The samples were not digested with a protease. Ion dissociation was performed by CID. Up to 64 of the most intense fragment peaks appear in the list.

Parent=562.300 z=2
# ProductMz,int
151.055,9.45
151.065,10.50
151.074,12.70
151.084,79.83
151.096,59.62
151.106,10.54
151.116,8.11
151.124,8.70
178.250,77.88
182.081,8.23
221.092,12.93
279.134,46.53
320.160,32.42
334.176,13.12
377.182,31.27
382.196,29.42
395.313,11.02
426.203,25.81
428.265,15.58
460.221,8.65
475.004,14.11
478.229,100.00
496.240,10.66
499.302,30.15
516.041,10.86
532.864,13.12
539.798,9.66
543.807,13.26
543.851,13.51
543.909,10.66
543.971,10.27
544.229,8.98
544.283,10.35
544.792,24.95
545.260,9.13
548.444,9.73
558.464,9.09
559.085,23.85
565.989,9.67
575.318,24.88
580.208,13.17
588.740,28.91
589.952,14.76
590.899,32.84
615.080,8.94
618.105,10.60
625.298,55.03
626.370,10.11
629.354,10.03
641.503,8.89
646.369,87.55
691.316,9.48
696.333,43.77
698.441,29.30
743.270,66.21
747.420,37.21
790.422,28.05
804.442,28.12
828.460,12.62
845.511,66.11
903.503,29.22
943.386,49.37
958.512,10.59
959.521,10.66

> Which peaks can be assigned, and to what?
320.160 (y3), 377.182 (y4), 478.229 (y5), 625.298 (y6), 696.333 (y7), 428.265 (b3), 499.302 (b4), 646.369 (b5), 747.420 (b6), 804.442 (b7), 958.512 (b9), 460.221 (y5-H2O), 959.521 (b9 iso1)

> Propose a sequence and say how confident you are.
#1 KLWAFTGPGF | 99%

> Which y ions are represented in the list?
y3, y4, y5, y6 and y7.

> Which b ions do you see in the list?
b3, b4, b5, b6, b7 and b9.

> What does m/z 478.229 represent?
m/z 478.229 is y5: the last 5 residues (TGPGF), charge 1+.